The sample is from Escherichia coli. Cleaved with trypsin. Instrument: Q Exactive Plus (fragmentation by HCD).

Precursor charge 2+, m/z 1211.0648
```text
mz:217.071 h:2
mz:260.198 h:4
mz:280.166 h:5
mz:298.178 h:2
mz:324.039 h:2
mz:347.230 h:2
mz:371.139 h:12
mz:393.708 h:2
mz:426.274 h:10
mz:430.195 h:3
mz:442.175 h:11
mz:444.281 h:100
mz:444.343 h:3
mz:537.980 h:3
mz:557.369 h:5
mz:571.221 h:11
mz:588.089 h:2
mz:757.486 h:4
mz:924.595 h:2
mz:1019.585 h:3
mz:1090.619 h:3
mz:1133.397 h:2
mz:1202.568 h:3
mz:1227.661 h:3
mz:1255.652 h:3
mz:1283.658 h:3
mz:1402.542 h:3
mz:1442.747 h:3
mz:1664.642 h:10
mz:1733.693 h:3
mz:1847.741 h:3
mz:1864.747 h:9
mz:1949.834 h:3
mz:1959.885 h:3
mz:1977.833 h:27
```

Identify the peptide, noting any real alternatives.
(pyro)-QMQAEC(cam)TFTNHAFDSLIPSLK
Confidence in the match: very strong, 99%

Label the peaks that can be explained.
260.198 y2+
280.166 internal-IPS-H2O
298.178 internal-IPS
347.230 y3+
371.139 b3+
426.274 y4-H2O+
442.175 b4+
444.281 y4+
557.369 y5+
571.221 b5+
757.486 y7+
1019.585 y9+
1090.619 y10+
1202.568 p-NH3++
1227.661 y11+
1402.542 b12+
1442.747 y13+
1664.642 b14+
1733.693 b15-H2O+
1847.741 b16-NH3+
1864.747 b16+
1977.833 b17+